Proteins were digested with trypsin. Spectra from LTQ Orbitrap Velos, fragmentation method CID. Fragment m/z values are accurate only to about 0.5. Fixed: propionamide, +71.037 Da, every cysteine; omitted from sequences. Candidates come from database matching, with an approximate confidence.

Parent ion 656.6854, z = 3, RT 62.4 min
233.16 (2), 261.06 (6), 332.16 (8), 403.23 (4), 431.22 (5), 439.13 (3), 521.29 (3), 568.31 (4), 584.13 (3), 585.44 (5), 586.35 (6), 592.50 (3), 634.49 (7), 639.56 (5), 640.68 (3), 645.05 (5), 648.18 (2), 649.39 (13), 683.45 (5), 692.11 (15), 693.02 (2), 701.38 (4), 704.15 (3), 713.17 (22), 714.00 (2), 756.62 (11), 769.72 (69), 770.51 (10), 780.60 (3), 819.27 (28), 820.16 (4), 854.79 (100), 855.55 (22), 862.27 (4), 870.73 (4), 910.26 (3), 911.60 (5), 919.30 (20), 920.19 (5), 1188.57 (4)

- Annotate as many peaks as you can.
    584.13 y9++
  713.17 y11++
  769.72 y12++
  819.27 y13++
  854.79 y14++
  919.30 y15++
  261.06 b2
  332.16 b3
  431.22 b4
  645.05 b11++
  701.38 b12++
  911.60 b15++
  639.56 y10-H2O++
  233.16 a2
  403.23 a4

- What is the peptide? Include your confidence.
  MEAVIEEPYILIYEKK
Probability: 0.99